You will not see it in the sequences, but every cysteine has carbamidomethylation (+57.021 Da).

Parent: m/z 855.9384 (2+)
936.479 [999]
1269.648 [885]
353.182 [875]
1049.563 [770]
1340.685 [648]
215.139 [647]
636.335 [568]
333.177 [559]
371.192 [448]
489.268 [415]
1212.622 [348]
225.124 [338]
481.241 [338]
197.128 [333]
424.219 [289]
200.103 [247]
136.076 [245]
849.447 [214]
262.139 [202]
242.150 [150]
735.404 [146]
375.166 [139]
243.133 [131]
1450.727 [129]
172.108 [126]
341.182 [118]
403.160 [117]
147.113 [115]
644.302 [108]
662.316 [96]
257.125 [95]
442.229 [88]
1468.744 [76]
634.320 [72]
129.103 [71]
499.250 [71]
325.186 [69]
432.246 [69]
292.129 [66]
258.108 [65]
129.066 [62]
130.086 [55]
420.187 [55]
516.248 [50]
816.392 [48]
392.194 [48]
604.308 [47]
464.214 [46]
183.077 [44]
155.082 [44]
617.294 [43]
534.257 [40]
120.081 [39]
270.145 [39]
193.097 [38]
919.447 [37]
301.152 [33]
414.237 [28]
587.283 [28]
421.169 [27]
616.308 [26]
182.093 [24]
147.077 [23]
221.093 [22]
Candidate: EIQAGYISNVFGVADK (99%)
Precursor mass error: -0.1 ppm | Explained intensity: 89% | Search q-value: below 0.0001 | From protein: Acetoacetyl-CoA thiolase (NVIE_020330, A0A060HM92) | Species: Nitrososphaera viennensis | Observed mass: 1709.862 Da | Stretches of unproven order: E1-I2
Labelled peaks:
m/z 120.081: F immonium
m/z 129.066: internal AG
m/z 129.103: y(1)-H2O
m/z 130.086: y(1)-NH3
m/z 136.076: Y immonium
m/z 147.113: y(1)
m/z 172.108: internal QA-CO
m/z 193.097: internal GY-CO
m/z 200.103: internal QA
m/z 215.139: a(2)
m/z 221.093: internal GY
m/z 225.124: b(2)-H2O
m/z 242.150: internal IQ
m/z 243.133: b(2)
m/z 257.125: internal QAG
m/z 262.139: y(2)
m/z 292.129: internal AGY
m/z 301.152: internal SNV
m/z 333.177: y(3)
m/z 353.182: b(3)-H2O
m/z 371.192: b(3)
m/z 414.237: y(4)-H2O
m/z 420.187: internal QAGY
m/z 424.219: b(4)-H2O
m/z 432.246: y(4)
m/z 442.229: b(4)
m/z 481.241: b(5)-H2O
m/z 489.268: y(5)
m/z 499.250: b(5)
m/z 634.320: a(6)
m/z 636.335: y(6)
m/z 644.302: b(6)-H2O
m/z 662.316: b(6)
m/z 735.404: y(7)
m/z 849.447: y(8)
m/z 919.447: y(9)-NH3
m/z 936.479: y(9)
m/z 1049.563: y(10)
m/z 1212.622: y(11)
m/z 1269.648: y(12)
m/z 1340.685: y(13)
m/z 1450.727: y(14)-H2O
m/z 1468.744: y(14)

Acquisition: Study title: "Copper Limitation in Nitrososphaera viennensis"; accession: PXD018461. Sample source (organism): Nitrososphaera viennensis EN76. Experimental condition: strain: EN76; material: cells; treatment: copper limitation (TETA chelator); time: 13 days; extract: TRIzol protein extract. Digestion was done with trypsin. Source instrument: Q Exactive Plus. The software merged each recognised isotope cluster into one peak at charge 1.